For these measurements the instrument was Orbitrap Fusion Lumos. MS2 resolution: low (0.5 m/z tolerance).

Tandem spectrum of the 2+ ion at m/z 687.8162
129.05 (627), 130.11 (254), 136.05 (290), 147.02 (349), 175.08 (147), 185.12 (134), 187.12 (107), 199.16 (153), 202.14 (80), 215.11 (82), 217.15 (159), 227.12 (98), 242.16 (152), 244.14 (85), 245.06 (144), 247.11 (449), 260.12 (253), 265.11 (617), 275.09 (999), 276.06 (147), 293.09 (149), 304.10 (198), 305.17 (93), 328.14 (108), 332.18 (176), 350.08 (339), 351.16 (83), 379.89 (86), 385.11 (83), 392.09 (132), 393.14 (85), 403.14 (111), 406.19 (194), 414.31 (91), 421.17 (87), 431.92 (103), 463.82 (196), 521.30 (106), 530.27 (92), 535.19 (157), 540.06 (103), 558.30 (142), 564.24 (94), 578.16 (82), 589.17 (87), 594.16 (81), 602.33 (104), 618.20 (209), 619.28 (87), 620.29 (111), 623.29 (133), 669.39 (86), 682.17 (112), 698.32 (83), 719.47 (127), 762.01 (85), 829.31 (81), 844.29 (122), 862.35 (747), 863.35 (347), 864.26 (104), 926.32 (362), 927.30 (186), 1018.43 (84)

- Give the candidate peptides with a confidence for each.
  1. EYGVPFM[Oxidation]ETSAK (0.99)

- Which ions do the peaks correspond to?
  b2-H2O = 275.09, y1-H2O = 129.05, a2 = 265.11, y8 = 926.32, y1 = 147.02, b3 = 350.08, imm. Y = 136.05, y8++ = 463.82, y4 = 406.19, y8 isotope = 927.30, y5 = 535.19, b2 = 293.09, y11++ = 623.29, y6 = 682.17, y3 = 305.17, a4 = 421.17, b3 isotope = 351.16, y7 = 829.31

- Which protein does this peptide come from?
  Ras-related protein Rab-37 (Rab37, Q9JKM7), residues 164 to 175.